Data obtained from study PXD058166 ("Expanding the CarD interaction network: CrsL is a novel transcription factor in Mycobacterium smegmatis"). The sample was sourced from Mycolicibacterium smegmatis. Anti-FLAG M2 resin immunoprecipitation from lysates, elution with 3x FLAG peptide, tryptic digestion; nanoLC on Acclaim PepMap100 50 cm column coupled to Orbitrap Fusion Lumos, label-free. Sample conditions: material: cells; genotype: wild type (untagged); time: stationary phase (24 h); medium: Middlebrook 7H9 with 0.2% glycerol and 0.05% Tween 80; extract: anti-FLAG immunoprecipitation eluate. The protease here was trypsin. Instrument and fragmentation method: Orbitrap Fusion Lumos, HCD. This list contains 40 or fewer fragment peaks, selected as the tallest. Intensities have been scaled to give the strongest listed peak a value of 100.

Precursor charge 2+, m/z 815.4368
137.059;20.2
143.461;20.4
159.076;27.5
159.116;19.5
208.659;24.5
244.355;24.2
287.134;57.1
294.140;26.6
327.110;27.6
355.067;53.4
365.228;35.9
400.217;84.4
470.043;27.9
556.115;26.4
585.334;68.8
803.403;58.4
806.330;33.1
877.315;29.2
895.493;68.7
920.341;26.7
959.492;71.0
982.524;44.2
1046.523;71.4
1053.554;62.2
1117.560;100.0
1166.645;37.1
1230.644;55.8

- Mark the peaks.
  * 159.076 = b2
* 287.134 = b3
* 400.217 = b4
* 585.334 = y5
* 803.403 = y7
* 895.493 = y9-CH4SO
* 959.492 = y9
* 982.524 = y10-CH4SO
* 1046.523 = y10
* 1117.560 = y11
* 1166.645 = y12-CH4SO
* 1230.644 = y12

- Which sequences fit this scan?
    SAQILASGVAM[+15.9949]PEALR - confident

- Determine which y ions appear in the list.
  y5, y7, y9, y10, y11 and y12.